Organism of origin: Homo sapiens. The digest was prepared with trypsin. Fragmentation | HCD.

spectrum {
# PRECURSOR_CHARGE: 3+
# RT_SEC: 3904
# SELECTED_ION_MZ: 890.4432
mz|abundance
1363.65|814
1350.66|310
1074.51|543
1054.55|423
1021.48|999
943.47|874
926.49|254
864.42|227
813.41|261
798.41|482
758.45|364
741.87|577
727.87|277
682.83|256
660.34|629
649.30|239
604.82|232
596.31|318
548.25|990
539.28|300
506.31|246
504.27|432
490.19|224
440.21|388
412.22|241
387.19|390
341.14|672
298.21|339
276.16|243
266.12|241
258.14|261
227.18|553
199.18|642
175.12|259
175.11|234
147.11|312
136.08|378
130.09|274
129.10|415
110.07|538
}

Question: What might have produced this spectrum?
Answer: LLAAHC[+57.0215]FIQHQYLMPENVVEEK - high, 99%

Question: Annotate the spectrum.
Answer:
110.07	Imm-H
129.10	y1-H2O
130.09	y1-NH3
136.08	Imm-Y
147.11	y1
199.18	a2
227.18	b2
258.14	y2-H2O
266.12	int. QH
276.16	y2
298.21	b3
341.14	int. PEN
387.19	y3-H2O
440.21	int. PENV
504.27	y4
506.31	b5
539.28	int. PENVV
596.31	b10++
660.34	b11++
741.87	b12++
798.41	b13++
813.41	b7
926.49	b8
943.47	y8
1054.55	b9
1074.51	y9
1350.66	y11

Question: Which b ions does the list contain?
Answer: b2, b3, b5, b7, b8, b9, b10, b11, b12 and b13.

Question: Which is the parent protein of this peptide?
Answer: Nuclear receptor-binding protein 2 (NRBP2, Q9NSY0), residues 314 to 335.